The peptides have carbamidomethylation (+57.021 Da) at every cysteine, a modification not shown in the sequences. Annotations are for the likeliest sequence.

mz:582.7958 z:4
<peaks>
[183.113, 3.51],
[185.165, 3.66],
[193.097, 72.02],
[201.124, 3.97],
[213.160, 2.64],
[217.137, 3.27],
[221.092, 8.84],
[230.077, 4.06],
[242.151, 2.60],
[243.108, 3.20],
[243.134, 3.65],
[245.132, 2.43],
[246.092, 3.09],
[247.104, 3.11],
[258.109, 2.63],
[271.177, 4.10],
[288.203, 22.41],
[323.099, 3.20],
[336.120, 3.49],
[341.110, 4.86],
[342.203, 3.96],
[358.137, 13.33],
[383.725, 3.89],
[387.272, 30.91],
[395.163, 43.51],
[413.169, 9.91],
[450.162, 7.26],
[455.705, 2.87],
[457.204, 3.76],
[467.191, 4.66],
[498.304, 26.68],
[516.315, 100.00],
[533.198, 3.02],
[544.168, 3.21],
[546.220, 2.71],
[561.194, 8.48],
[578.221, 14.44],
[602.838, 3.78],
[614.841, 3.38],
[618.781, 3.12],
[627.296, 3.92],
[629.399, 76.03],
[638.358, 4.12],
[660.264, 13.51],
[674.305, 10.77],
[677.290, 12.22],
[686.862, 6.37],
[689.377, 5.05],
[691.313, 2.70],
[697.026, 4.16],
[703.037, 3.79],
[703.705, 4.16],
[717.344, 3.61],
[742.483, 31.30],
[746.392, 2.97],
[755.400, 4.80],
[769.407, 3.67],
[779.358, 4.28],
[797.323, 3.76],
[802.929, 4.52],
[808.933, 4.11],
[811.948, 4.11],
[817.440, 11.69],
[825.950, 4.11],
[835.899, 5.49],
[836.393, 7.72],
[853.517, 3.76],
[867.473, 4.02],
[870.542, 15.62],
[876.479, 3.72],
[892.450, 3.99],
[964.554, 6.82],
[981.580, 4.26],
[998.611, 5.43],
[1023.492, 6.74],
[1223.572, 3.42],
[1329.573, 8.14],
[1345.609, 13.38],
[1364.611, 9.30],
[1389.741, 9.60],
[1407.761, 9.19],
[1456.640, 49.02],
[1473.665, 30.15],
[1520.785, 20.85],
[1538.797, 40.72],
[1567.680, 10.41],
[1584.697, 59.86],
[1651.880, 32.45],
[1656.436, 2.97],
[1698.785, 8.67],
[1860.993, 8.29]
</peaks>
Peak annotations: no assignments
Best hit: no peptide assigned
Neutral mass: 2327.154 Da

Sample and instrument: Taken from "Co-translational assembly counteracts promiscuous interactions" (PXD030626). Sample source (organism): Saccharomyces cerevisiae. Experimental condition: material: affinity pull-down eluate. enzyme=trypsin. Run on Orbitrap Fusion Lumos. These are deconvoluted peaks, so an ion of higher charge, the precursor included, can appear at its 1+ m/z.